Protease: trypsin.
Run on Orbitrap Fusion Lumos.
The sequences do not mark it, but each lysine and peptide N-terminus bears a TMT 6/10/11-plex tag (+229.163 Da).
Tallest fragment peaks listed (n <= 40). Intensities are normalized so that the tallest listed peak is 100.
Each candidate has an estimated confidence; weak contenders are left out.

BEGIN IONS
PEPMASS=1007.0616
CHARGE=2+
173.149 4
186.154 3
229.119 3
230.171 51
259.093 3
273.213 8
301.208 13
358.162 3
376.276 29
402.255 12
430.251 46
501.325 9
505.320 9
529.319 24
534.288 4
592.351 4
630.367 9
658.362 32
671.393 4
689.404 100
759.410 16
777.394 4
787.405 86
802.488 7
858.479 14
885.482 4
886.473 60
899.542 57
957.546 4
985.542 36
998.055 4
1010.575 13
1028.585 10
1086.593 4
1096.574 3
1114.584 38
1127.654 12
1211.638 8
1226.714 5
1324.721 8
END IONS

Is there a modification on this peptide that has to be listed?
The answer is no.

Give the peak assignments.
229.119: int EV
230.171: intact tag
259.093: int EE
273.213: a1
301.208: b1
358.162: int EVE
376.276: y1
402.255: a2
430.251: b2
501.325: a3
505.320: y2
529.319: b3
592.351: y3
630.367: a4
658.362: b4
671.393: y4-H2O
689.404: y4
759.410: a5
787.405: b5
802.488: y5
858.479: a6
886.473: b6
899.542: y6
957.546: a7
985.542: b7
998.055: precursor-H2O++
1010.575: y7-H2O
1028.585: y7
1086.593: a8
1096.574: b8-H2O
1114.584: b8
1127.654: y8
1211.638: b9
1226.714: y9
1324.721: b10

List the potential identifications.
AEVEEVVEPLPSEK (high, 99%)

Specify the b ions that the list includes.
b1, b2, b3, b4, b5, b6, b7, b8, b9 and b10.

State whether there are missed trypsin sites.
None were missed.